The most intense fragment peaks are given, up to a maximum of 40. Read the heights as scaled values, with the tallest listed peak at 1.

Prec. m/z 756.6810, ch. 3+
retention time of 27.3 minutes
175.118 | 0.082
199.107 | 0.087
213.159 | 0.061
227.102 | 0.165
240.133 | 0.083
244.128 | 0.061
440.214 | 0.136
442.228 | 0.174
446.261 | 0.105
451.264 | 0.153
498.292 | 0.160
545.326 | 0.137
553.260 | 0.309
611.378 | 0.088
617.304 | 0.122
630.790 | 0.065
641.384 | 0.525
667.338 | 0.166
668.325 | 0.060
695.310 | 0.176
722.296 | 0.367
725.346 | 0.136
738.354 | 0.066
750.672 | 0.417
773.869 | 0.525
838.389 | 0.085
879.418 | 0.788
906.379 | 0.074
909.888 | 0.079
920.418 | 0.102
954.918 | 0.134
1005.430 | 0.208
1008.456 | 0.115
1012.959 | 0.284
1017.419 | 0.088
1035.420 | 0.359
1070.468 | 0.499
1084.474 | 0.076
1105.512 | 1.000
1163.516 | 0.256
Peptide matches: {"KDGEYEPSEKPEPDTDYIR": "99%"}
Mods: none
Elemental formula: C98H146N24O38
Intensity explained: 78%
Cleavages seen: 13 of 18
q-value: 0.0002
Matched peaks:
175.118 | 0.082 [y1]
199.107 | 0.087 [?]
213.159 | 0.061 [?]
227.102 | 0.165 [b2-NH3]
240.133 | 0.083 [?]
244.128 | 0.061 [b2]
440.214 | 0.136 [y7^2]
442.228 | 0.174 [internal PSEK]
446.261 | 0.105 [?]
451.264 | 0.153 [y3]
498.292 | 0.160 [?]
545.326 | 0.137 [?]
553.260 | 0.309 [y9^2]
611.378 | 0.088 [?]
617.304 | 0.122 [y10^2]
630.790 | 0.065 [b11^2]
641.384 | 0.525 [?]
667.338 | 0.166 [y5]
668.325 | 0.060 [internal PSEKPE]
695.310 | 0.176 [b12^2]
722.296 | 0.367 [b6]
725.346 | 0.136 [y12^2]
738.354 | 0.066 [?]
750.672 | 0.417 [precursor-H2O^3]
773.869 | 0.525 [y13^2]
838.389 | 0.085 [y14^2]
879.418 | 0.788 [y7]
906.379 | 0.074 [b8]
909.888 | 0.079 [?]
920.418 | 0.102 [?]
954.918 | 0.134 [?]
1005.430 | 0.208 [?]
1008.456 | 0.115 [y8]
1012.959 | 0.284 [y17^2]
1017.419 | 0.088 [b9-H2O]
1035.420 | 0.359 [b9]
1070.468 | 0.499 [y18^2]
1084.474 | 0.076 [?]
1105.512 | 1.000 [y9]
1163.516 | 0.256 [b10]

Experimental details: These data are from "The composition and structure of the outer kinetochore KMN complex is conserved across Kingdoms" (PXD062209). Sample origin: Arabidopsis thaliana. Recorded for this sample: material: cell suspension culture; extract: GSrhino affinity purification, on-bead digest. Protein cleavage by trypsin. These spectra were measured on Q Exactive.